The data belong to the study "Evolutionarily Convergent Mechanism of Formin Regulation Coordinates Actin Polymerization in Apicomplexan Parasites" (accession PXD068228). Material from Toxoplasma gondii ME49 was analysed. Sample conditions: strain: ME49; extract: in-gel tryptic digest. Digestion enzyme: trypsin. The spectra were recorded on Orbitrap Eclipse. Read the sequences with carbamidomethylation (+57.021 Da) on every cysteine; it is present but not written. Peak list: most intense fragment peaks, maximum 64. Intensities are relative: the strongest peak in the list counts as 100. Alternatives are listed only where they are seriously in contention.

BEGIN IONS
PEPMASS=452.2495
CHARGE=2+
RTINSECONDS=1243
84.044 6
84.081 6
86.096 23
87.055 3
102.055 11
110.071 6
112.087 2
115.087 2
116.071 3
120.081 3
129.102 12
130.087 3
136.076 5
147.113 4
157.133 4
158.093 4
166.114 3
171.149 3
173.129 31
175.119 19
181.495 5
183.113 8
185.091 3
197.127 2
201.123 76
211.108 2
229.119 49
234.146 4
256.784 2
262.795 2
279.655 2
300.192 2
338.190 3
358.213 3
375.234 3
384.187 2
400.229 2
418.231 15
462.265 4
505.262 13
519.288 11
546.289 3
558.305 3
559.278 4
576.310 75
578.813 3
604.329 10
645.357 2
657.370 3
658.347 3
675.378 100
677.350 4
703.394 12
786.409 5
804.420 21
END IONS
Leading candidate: VEVGGSSLR 99%
Elemental formula: C37H66N12O14
Theoretical neutral mass: 902.4821 Da
Bond coverage: 7 of 8
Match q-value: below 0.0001
Protein match: Transmembrane protein (TGME49_212300, S8G5E3)
Organism: Toxoplasma gondii
Observed mass: 902.484 Da
Order not fixed by the main ion series: S7-L8
Ions assigned:
| m/z | ion |
|---|---|
| 175.119 | y_1 +R |
| 375.234 | y_3 +SL |
| 462.265 | y_4 +S |
| 519.288 | y_5 +G |
| 576.310 | y_6 +G |
| 675.378 | y_7 +V |
| 338.190 | y_7 2+ |
| 804.420 | y_8 +E |
| 229.119 | b_2 +VE |
| 158.093 | y_1-NH3 |
| 358.213 | y_3-NH3 |
| 558.305 | y_6-H2O |
| 559.278 | y_6-NH3 |
| 279.655 | y_6-H2O 2+ |
| 657.370 | y_7-H2O |
| 658.347 | y_7-NH3 |
| 786.409 | y_8-H2O |
| 211.108 | b_2-H2O |
| 201.123 | a_2 |
| 300.192 | a_3 |
| 84.044 | imm(E-H2O) |
| 86.096 | imm(L/I) |
| 102.055 | imm(E) |
| 112.087 | imm(R-NH3) |